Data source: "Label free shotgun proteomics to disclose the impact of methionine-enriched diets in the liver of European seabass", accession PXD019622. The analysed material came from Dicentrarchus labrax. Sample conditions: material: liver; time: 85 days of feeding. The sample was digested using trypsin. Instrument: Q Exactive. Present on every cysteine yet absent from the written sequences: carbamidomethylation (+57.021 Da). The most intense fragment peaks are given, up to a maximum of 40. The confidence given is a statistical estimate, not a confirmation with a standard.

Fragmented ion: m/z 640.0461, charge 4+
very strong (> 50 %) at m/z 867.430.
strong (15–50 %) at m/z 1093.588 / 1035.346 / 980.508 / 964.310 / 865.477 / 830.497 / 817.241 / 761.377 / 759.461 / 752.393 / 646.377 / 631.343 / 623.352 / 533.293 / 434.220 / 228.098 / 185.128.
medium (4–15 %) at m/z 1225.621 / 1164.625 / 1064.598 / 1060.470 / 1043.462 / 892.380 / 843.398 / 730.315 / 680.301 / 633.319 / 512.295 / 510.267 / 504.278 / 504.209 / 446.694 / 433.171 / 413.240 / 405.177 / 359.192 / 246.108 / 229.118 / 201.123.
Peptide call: DSCHDSDFALALSSALPEESLHR
Match probability: 0.90
Chemical formula: C107H165N31O40S
Theoretical neutral mass: 2556.1551 Da
Mass error: +0.1 ppm
Intensity explained: 41%
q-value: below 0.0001
Taxon: Dicentrarchus labrax
Observed mass: 2556.155 Da
Order not fixed by the main ion series: D1-D7, L10-L12, S13-A15, P17-E19, S20-R23
Explained peaks: 867.430 is y7, 1035.346 is b9, 980.508 is y8, 817.241 is b7, 964.310 is b8, 434.220 is y7^2+, 228.098 is internal-SSA-H2O, 246.108 is internal-SSA, 512.295 is y4, 359.192 is internal-ALSS, 1225.621 is y11